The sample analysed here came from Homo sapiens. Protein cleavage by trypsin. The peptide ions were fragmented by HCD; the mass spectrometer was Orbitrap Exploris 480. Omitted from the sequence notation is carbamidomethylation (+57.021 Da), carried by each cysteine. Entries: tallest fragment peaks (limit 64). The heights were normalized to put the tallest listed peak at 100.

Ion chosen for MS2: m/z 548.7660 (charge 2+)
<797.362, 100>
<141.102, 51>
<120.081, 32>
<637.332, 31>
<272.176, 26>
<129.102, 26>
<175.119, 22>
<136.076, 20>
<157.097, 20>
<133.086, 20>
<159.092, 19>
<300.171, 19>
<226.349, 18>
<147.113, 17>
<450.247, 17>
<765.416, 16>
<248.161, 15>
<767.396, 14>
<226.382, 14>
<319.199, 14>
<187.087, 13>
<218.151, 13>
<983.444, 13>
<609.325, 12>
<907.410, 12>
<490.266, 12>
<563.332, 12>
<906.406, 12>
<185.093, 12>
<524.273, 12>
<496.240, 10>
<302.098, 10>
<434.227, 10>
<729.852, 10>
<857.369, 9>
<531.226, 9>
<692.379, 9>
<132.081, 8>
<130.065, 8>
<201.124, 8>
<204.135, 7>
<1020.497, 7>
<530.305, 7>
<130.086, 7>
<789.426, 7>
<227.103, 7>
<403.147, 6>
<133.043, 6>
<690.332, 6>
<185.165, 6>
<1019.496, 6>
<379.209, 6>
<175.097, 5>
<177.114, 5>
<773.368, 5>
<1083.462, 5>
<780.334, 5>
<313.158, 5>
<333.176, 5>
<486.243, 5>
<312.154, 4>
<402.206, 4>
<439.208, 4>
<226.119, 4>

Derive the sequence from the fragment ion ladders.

Converting the precursor at m/z 548.7660 (2+) to neutral mass gives 1095.517 Da.

In the y series, reading runs from the C-terminus and begins at water plus a proton (19.018):
y1 175.119: +156.101 = R
y ion 490.266: +315.147 = a gap (residues unknown)
y ion 637.332: +147.066 = F
y ion 797.362: +160.030 = C(+57.02)
y ion 983.444: +186.082 = W
What is left from the last y ion to MH+: 113.08 = L/I

So far the sequence reads LWCF<gap 315.147>R, with masses in place of the unread parts. L = Leu or Ile.

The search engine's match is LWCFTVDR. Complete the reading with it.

315.147: TVD, 315.143 by calculation
Its calculated mass is 1095.517 Da, and the precursor gives 1095.517.

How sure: 99%
Peaks accounted for:
y(1)	175.12
y(4)	490.27
y(5)	637.33
y(6)	797.36
y(7)	983.44
b(2)	300.17
y(6)-17	780.33
a(2)	272.18
imm. F	120.08
imm. C(cam)	133.04
imm. W	159.09
Another precursor seems to contribute: DKPPLTDIGVLYEGK, 3+, precursor 548.97. Ions: y(1) 147.11, y(2) 204.14, y(3) 333.18, y(4) 496.24, y(5) 609.33, y(7) 765.42, b(7) 767.40